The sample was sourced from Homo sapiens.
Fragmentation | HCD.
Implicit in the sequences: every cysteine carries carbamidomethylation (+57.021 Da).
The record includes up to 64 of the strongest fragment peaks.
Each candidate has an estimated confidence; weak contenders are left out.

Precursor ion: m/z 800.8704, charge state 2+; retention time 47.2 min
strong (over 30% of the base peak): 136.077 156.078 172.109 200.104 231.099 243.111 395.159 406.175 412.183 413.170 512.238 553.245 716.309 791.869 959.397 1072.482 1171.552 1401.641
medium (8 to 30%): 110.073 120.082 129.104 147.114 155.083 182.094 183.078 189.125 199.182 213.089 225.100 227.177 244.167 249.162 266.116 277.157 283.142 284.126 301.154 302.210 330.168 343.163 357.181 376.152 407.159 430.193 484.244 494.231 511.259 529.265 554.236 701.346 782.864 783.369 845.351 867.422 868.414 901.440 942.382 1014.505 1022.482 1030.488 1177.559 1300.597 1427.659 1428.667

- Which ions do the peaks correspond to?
  - y1 +H, 156.078
- y2 +S, 243.111
- y3 +Y, 406.175
- y4 +F, 553.245
- y5 +Y, 716.309
- y6 +E, 845.351
- y7 +N, 959.397
- y8 +L, 1072.482
- y9 +V, 1171.552
- y10 +E, 1300.597
- y11 +T, 1401.641
- b2 +QA, 200.104
- b3 +T, 301.154
- b4 +E, 430.193
- b5 +V, 529.265
- y2-18, 225.100
- b2-18, 182.094
- b2-17, 183.078
- b3-18, 283.142
- b3-17, 284.126
- b4-18, 412.183
- b4-17, 413.170
- b5-18, 511.259
- b5-17, 512.238
- b8-18, 867.422
- b8-17, 868.414
- b9-18, 1030.488
- b10-18, 1177.559
- b12-18, 1427.659
- a2, 172.109
- prec-18^2, 791.869
- int. TE-18, 213.089
- int. TE, 231.099
- int. TEV, 330.168
- int. LNE, 357.181
- int. NEY, 407.159
- immonium H, 110.073
- immonium F, 120.082
- immonium Y, 136.077
- b12-18 M+1, 1428.667

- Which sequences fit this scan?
  QATEVLNEYFYSH - very high, 99%

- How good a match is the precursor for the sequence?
  Theoretical m/z = 800.8675, thus error = +3.6 ppm.